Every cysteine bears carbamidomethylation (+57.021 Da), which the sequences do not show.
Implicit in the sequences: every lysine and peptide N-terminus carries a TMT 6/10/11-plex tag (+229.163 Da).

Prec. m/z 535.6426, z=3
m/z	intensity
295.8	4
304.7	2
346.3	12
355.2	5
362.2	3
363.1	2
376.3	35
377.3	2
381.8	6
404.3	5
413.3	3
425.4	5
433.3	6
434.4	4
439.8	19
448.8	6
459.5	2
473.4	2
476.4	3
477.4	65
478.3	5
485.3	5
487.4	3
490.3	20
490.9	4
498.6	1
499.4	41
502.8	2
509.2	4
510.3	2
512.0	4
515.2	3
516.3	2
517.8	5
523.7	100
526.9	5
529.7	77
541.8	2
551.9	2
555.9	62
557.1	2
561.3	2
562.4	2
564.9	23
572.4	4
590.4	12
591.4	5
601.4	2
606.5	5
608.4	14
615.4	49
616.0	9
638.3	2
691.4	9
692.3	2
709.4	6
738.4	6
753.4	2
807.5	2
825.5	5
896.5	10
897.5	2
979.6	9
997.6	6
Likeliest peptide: TFLFSATMTK
Est. probability: 99%
Other candidates: none in contention
PTMs: only the fixed ones
Chemical formula: C69[13C]8H123N13[15N]2O19S
Precursor error: +0.6 ppm
Share of listed intensity explained: 56%
Backbone bonds with an ion: 6 of 9
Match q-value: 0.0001
From protein: Probable ATP-dependent RNA helicase DDX47 (DDX47, Q9H0S4)
Location: 201-210
Taxon: Homo sapiens
Residues whose order the peaks leave open: T1-F4
Ion assignments:
m/z 304.7: y(3)^2+
m/z 355.2: y(4)^2+
m/z 376.3: y(1)
m/z 377.3: y(1) isotope
m/z 413.3: b(5)^2+
m/z 439.8: b(6)-H2O^2+
m/z 448.8: b(6)^2+
m/z 477.4: y(2)
m/z 490.3: b(7)-H2O^2+
m/z 499.4: b(7)^2+
m/z 529.7: precursor-H2O^3+
m/z 590.4: y(3)-H2O
m/z 608.4: y(3)
m/z 615.4: b(9)^2+
m/z 691.4: y(4)-H2O
m/z 692.3: y(4)-H2O isotope
m/z 709.4: y(4)
m/z 738.4: b(4)
m/z 807.5: b(5)-H2O
m/z 825.5: b(5)
m/z 896.5: b(6)
m/z 897.5: b(6) isotope
m/z 979.6: b(7)-H2O
m/z 997.6: b(7)

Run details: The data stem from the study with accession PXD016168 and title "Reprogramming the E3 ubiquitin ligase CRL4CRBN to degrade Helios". Species of origin: Homo sapiens. Sample conditions: run type: fraction series; strain: Jurkat; material: cells; health: T-cell acute lymphoblastic leukemia cell line; time: 4 hours; tmt channels: vehicle (DMSO) x3, ALV1 1 µM, ALV2 1 µM; fraction: 8. Peptides were produced with trypsin as the protease. Spectra were acquired by CID fragmentation; the instrument was Orbitrap Fusion Lumos. Expect fragment mass errors of up to 0.5 m/z.